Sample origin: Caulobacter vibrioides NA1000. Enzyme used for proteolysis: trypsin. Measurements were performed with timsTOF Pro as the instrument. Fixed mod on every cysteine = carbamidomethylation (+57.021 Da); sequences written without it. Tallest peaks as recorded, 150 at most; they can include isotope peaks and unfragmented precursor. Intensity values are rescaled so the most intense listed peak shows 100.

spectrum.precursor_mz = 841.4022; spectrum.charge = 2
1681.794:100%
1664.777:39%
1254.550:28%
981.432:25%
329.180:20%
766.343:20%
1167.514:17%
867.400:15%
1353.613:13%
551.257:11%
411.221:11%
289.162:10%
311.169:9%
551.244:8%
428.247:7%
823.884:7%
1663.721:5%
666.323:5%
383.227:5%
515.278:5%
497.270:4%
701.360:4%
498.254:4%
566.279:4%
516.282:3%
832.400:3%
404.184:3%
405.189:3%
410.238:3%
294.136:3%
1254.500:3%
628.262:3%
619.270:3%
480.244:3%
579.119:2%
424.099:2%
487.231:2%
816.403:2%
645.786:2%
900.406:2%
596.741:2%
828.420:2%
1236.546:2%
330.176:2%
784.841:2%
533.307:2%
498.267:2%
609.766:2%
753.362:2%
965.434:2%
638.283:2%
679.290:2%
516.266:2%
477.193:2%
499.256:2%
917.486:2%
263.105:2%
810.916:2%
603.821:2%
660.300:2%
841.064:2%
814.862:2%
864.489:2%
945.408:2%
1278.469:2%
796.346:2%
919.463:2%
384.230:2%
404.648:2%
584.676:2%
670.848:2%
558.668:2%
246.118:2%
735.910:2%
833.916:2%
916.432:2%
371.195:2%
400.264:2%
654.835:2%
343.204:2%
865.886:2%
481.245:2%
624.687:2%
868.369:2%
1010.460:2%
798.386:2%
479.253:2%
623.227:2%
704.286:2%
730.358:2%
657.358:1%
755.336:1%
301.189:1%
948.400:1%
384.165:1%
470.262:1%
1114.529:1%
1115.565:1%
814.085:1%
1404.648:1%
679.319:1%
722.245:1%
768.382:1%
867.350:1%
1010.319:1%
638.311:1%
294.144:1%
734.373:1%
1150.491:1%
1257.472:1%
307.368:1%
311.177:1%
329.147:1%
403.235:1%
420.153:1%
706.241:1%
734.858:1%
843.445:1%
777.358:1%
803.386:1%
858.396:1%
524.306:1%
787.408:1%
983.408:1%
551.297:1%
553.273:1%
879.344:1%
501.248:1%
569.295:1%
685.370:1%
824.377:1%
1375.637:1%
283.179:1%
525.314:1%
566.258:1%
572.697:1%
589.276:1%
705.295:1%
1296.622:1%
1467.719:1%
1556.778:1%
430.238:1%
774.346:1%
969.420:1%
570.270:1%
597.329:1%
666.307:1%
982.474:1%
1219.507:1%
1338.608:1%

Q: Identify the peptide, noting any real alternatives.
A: QSIVSWNTSQFDGGR [0.99]

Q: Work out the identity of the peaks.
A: y3 = 289.162; a3 = 301.189; b3-H2O = 311.169; b3 = 329.180; y4 = 404.184; b4-H2O = 410.238; b4-NH3 = 411.221; b4 = 428.247; internal VSWN = 487.231; b5-H2O = 497.270; b5-NH3 = 498.254; b5-NH3 iso1 = 499.256; b5 = 515.278; b5 iso1 = 516.282; y5 = 551.257; y11-NH3++ = 619.270; y6 = 679.319; b6 = 701.360; y7 = 766.343; y14++ = 777.358; b7-NH3 = 798.386; precursor-H2O++ = 832.400; y8 = 867.400; b8 = 916.432; y9 = 981.432; b10-NH3 = 1114.529; y10-NH3 = 1150.491; y10 = 1167.514; y11-H2O = 1236.546; y11 = 1254.550; y12 = 1353.613; b12-H2O = 1375.637; precursor = 1681.794

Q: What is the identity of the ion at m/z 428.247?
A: The peak at m/z 428.247 is the ion b4, which here means the first 4 residues (QSIV), charge 1+.

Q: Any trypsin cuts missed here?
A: None present.

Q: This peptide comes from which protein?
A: TonB-dependent receptor protein (CCNA_00224, A0A0H3C698), residues 144 to 158.